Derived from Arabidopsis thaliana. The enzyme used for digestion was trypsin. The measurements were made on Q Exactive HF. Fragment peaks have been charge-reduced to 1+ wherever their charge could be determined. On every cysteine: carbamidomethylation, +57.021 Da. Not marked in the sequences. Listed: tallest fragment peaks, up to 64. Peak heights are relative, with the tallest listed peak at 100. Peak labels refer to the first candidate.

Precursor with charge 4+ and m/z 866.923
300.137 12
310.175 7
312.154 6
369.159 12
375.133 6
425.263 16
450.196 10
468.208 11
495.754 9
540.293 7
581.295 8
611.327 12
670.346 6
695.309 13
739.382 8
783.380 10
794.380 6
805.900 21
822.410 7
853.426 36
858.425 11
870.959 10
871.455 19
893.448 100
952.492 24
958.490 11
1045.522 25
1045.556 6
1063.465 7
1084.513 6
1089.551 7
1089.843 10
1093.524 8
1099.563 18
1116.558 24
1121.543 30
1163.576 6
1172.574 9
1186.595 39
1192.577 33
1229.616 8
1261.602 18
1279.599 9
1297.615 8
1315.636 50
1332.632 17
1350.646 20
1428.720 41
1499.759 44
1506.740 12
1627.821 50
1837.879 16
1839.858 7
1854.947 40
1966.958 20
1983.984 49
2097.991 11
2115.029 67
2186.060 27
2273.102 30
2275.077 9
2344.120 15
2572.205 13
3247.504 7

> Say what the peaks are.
[(300.137, "internal-APM"), (310.175, "b3-H2O"), (375.133, "internal-MEN"), (425.263, "y3"), (495.754, "b10^2+"), (540.293, "y4"), (611.327, "y5"), (739.382, "y6"), (805.900, "y14-NH3^2+"), (822.410, "b8"), (853.426, "y7"), (870.959, "y15^2+"), (871.455, "y15^2+ 13C"), (893.448, "b9"), (952.492, "y8"), (1093.524, "y19^2+"), (1099.563, "y9"), (1121.543, "b11"), (1163.576, "y21-H2O^2+"), (1172.574, "y21^2+"), (1186.595, "y10"), (1192.577, "b12"), (1261.602, "b13-H2O"), (1279.599, "b13"), (1297.615, "y11-H2O"), (1315.636, "y11"), (1332.632, "b14-H2O"), (1350.646, "b14"), (1428.720, "y12"), (1499.759, "y13"), (1627.821, "y14"), (1837.879, "b18"), (1854.947, "y16"), (1966.958, "y17-NH3"), (1983.984, "y17"), (2097.991, "y18-NH3"), (2115.029, "y18"), (2186.060, "y19"), (2273.102, "y20"), (2344.120, "y21"), (2572.205, "y23")]

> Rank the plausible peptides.
1. VVESVNHGAPMASAMENLQALESFVNQADHLR (0.99)

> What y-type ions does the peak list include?
y3, y4, y5, y6, y7, y8, y9, y10, y11, y12, y13, y14, y15, y16, y17, y18, y19, y20, y21 and y23.